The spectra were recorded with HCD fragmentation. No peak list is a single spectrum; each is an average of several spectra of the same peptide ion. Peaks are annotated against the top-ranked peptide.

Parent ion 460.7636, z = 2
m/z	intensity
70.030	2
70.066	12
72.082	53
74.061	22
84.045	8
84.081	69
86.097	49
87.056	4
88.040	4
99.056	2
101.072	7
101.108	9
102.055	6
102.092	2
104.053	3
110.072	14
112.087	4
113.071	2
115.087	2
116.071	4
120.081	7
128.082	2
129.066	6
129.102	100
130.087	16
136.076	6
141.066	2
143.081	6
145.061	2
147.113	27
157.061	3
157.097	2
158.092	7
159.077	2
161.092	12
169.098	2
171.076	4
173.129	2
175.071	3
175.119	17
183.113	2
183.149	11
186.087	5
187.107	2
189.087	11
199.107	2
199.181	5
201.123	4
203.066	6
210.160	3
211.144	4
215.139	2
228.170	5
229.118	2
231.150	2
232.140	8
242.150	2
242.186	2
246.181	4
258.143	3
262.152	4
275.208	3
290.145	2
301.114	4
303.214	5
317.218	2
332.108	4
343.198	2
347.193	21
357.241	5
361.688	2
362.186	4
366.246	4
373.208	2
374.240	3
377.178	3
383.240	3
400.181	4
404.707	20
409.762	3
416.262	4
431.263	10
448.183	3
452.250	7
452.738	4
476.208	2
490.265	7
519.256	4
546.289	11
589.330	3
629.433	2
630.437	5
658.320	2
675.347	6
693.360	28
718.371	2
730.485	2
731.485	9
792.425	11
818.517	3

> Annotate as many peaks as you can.
147.113,y1 +K
246.181,y2 +V
317.218,y3 +A
374.240,y4 +G
431.263,y5 +G
546.289,y6 +N(+0.98)
693.360,y7 +F
792.425,y8 +V
228.170,b2 +KV
490.265,b4 +FN(+0.98)
675.347,b7 +GGA
129.102,y1-H2O
130.087,y1-NH3
210.160,b2-H2O
211.144,b2-NH3
658.320,b7-NH3
101.108,a1
452.250,prec-NH3++
186.087,int GGA
301.114,int N(+0.98)GGA
72.082,imm(V)
84.081,imm(K-NH3)
120.081,imm(F)

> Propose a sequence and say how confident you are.
KVFN(+0.98)GGAVK
Probability correct: 99%